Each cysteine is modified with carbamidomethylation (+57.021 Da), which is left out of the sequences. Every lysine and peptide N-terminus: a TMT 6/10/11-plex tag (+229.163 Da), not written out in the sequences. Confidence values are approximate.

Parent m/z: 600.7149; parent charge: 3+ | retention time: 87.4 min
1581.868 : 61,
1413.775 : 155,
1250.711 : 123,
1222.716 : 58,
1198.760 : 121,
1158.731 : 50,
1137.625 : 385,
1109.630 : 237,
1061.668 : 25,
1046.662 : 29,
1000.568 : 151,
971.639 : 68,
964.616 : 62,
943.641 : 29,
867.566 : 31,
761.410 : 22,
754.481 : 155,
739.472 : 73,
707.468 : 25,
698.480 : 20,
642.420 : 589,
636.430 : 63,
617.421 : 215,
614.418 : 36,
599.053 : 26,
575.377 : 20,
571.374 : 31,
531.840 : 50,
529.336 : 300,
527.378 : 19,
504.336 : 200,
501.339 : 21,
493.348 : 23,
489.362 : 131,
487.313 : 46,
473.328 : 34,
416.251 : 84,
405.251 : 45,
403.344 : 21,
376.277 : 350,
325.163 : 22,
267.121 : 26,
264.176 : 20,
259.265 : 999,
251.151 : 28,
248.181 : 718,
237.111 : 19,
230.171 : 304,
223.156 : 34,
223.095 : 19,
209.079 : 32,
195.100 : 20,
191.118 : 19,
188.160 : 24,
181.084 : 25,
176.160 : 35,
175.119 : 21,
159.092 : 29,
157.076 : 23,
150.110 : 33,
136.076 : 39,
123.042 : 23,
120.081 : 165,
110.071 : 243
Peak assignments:
b3: 642.420
y1: 376.277
tag ion: 230.171
b2: 529.336
immonium H: 110.071
y3: 617.421
y2: 504.336
y4: 754.481
b1: 416.251
b4: 739.472
y6: 964.616
y8: 1158.731
y2-NH3: 487.313
IPPP internal: 405.251
y5: 867.566
immonium W: 159.092
b7: 1046.662
y7: 1061.668
a2: 501.339
Top candidate: WLIPPPLHLQK
Est. probability: 0.99
Mods: only the fixed ones; Chemical formula: C83[13C]8H144N18[15N]2O17; Calculated monoisotopic mass: 1799.1227 Da; Mass error: +0.1 ppm; Explained intensity: 40%; Bond coverage: 10 of 10; Protein: Uncharacterized protein YvdQ (yvdQ, O06998); Position in protein: 156-166; Protein's organism: Bacillus subtilis; Specificity: one end was not made by the enzyme

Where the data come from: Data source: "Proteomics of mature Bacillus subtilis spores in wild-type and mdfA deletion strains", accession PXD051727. The biological source of the sample is Bacillus subtilis PY79. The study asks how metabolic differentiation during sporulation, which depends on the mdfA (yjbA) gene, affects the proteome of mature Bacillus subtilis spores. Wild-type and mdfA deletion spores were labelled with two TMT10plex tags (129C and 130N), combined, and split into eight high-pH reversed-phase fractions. Recorded for this sample: strain: PY79; material: mature spores; extract: high pH reversed-phase peptide fraction; fraction: 8. The protease used was trypsin. Measurements were performed with Orbitrap Fusion as the instrument.